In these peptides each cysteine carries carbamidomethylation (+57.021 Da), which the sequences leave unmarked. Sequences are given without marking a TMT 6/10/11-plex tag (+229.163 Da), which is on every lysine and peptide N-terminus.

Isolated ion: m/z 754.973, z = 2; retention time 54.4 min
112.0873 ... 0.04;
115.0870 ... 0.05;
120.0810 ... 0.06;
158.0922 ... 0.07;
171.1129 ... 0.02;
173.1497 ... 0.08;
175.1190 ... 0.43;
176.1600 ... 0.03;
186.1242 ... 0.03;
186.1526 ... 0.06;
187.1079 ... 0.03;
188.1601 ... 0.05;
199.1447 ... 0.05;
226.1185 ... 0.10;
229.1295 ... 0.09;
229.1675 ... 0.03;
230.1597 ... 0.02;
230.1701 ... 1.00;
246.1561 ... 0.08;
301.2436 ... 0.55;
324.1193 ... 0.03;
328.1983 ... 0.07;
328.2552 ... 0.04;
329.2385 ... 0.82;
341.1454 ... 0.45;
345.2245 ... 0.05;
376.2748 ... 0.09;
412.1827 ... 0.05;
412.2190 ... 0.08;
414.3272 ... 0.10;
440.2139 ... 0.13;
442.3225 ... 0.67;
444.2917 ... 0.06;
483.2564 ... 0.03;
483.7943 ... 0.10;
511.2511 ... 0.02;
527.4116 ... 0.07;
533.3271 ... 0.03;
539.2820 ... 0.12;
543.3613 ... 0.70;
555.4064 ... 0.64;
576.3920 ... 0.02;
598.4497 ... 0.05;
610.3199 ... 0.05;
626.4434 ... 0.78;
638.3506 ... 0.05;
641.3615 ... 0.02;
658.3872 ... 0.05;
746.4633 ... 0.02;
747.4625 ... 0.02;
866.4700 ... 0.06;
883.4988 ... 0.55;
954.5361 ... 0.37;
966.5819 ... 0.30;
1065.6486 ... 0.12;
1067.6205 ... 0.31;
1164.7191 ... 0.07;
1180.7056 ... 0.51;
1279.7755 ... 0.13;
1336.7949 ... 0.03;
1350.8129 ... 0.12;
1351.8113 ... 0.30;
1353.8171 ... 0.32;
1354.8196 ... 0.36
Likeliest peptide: VLLAPQDVVVAR (almost certain)
Intensity explained: 81%
Cleavages seen: 10 of 11
Protein's organism: Rattus norvegicus
Neutral mass: 1507.931 Da
Peak assignments: 112.0873 [immonium R-NH3], 158.0922 [y1-NH3], 171.1129 [int VA], 175.1190 [y1], 199.1447 [int VV], 226.1185 [int PQ], 229.1295 [y2-NH3], 230.1701 [intact tag], 246.1561 [y2], 301.2436 [a1], 328.1983 [y3-NH3], 329.2385 [b1], 341.1454 [int PQD], 345.2245 [y3], 412.1827 [int APQD], 414.3272 [a2], 440.2139 [int PQDV], 442.3225 [b2], 444.2917 [y4], 527.4116 [a3], 539.2820 [int PQDVV], 543.3613 [y5], 555.4064 [b3], 598.4497 [a4], 626.4434 [b4], 638.3506 [int PQDVVV], 641.3615 [y6-NH3], 658.3872 [y6], 746.4633 [precursor-NH3^2+], 866.4700 [y8-NH3], 883.4988 [y8], 954.5361 [y9], 966.5819 [b7], 1065.6486 [b8], 1067.6205 [y10], 1164.7191 [b9], 1180.7056 [y11]

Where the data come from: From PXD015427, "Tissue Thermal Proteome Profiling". Origin (species): Rattus norvegicus. Digestion enzyme: trypsin. Spectra were acquired by HCD fragmentation; the instrument was Q Exactive.